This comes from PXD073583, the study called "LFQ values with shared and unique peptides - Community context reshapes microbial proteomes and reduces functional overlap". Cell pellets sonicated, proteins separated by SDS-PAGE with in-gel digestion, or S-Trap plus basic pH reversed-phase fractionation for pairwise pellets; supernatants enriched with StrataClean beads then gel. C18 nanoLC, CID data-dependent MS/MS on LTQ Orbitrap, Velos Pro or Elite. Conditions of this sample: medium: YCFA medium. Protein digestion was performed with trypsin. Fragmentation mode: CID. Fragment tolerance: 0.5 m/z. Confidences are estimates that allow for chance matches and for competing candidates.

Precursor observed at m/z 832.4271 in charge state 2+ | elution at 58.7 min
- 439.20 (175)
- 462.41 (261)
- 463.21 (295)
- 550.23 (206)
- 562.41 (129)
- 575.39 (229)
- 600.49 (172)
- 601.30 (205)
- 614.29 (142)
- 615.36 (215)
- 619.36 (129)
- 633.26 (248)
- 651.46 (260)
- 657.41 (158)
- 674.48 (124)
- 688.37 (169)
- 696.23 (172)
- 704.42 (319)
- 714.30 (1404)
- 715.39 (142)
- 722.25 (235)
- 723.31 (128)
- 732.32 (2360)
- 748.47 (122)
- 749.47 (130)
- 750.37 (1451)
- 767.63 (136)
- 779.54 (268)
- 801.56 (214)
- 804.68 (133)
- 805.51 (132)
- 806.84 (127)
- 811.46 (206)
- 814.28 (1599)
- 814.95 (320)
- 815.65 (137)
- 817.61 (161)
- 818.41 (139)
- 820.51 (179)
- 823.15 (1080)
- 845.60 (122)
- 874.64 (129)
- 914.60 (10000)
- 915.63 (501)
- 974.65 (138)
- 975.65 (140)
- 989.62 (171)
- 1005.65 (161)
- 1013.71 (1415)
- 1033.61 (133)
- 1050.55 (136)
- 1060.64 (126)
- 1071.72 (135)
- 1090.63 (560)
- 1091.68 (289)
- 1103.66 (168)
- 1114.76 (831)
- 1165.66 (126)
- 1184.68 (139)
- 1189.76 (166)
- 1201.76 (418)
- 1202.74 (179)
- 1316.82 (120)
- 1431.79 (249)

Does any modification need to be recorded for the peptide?
None to report.

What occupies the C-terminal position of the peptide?
K, that is, lysine.

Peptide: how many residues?
Residues: 15.

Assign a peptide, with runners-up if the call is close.
MTDDSTVPIEITITK
Estimated confidence: 99%

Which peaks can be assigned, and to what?
- y4, 462.41
- b4, 463.21
- b5, 550.23
- y5, 575.39
- b6-H2O, 633.26
- b6, 651.46
- y6, 704.42
- b7-H2O, 732.32
- b7, 750.37
- p-H2O++, 823.15
- y8, 914.60
- y8 13C, 915.63
- y9, 1013.71
- y10, 1114.76
- y11, 1201.76
- y13, 1431.79

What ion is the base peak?
The signal at m/z 914.60 is annotated y8: the last 8 residues (PIEITITK), charge 1+.

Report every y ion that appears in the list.
y4, y5, y6, y8, y9, y10, y11 and y13.

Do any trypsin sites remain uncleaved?
There are none.

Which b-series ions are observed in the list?
b4, b5, b6 and b7.